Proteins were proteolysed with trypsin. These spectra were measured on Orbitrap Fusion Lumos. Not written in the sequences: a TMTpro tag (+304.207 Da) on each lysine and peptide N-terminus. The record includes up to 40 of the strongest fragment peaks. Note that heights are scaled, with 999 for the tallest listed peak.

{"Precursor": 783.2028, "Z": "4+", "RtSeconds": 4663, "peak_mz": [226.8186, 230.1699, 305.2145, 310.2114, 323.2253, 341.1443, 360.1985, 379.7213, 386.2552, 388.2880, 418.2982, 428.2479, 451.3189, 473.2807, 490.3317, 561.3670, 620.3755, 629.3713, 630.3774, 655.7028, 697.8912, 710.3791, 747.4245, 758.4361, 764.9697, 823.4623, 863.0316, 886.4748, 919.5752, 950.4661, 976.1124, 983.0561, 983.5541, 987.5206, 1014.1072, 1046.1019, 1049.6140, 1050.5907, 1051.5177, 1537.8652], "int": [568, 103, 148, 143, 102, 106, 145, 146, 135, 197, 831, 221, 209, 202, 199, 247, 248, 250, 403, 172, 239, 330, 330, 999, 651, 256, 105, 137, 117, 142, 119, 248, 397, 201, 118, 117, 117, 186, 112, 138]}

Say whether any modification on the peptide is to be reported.
Affirmative: oxidation on M18.

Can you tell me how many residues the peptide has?
Residues: 25.

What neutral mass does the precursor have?
Mass (neutral) 3128.782 Da, computed as (m/z − 1.00728) × 4.

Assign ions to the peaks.
360.1985: y(4), 473.2807: y(5), 629.3713: y(7), 950.4661: y(10), 1051.5177: y(11), 1046.1019: y(18)++, 418.2982: b(1), 630.3774: b(3), 758.4361: b(4), 764.9697: b(9)++, 863.0316: b(11)++, 919.5752: b(12)++, 976.1124: b(13)++, 886.4748: y(10)-CH4SO, 987.5206: y(11)-CH4SO, 1537.8652: y(16)-CH4SO, 310.2114: internal-PVL, 341.1443: internal-PDQ, 490.3317: internal-GK, 561.3670: internal-AGK, 305.2145: cleaved tag

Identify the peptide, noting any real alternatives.
LPDQPLAGKPVLIQTSSM[Oxidation]GVIGGAR
Reliability: 99%